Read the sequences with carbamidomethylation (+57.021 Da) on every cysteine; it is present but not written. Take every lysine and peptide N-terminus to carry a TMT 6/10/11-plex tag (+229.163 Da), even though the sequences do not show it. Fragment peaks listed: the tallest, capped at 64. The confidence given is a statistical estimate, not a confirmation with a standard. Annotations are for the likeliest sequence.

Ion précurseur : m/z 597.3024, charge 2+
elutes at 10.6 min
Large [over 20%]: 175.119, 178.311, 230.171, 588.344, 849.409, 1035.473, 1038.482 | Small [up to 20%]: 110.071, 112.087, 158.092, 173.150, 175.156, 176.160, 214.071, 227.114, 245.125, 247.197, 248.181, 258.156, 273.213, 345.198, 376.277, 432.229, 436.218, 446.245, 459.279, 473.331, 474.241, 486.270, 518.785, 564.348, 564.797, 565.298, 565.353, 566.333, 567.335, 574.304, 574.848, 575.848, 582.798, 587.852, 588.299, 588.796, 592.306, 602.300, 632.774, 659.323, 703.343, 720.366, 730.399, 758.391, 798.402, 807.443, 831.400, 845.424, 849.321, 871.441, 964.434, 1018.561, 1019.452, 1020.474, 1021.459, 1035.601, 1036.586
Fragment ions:
112.087  immonium R-NH3
158.092  y1-NH3
175.119  y1
230.171  intact tag
245.125  y2-NH3
345.198  b1
436.218  y4
446.245  a2
474.241  b2
574.304  a3
588.299  parent-H2O(2+)
588.796  parent-NH3(2+)
592.306  y6
602.300  b3
659.323  b4
703.343  y7-NH3
720.366  y7
730.399  a5
758.391  b5
831.400  y8-H2O
845.424  b6
849.409  y8
Possible peptides: {"DEQGVSSSR": "99%"}
PTMs: only the fixed ones | Chemical formula: C44[13C]4H81N14[15N]O20 | Monoisotopic mass: 1192.5887 Da | Precursor mass error: +1.3 ppm | Intensity explained: 39% | Bond coverage: 7 of 8 | Observed mass: 1192.590 Da | Termini: one end was not made by the enzyme

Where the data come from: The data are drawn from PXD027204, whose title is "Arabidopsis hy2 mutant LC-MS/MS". Source organism: Arabidopsis thaliana. Conditions of this sample: strain: Col-4; material: seedlings; genotype: wild type; medium: half-strength Murashige and Skoog, 1% sucrose, agar; fraction: 5. The protease used was trypsin. Recorded with HCD fragmentation (instrument: Orbitrap Fusion Lumos).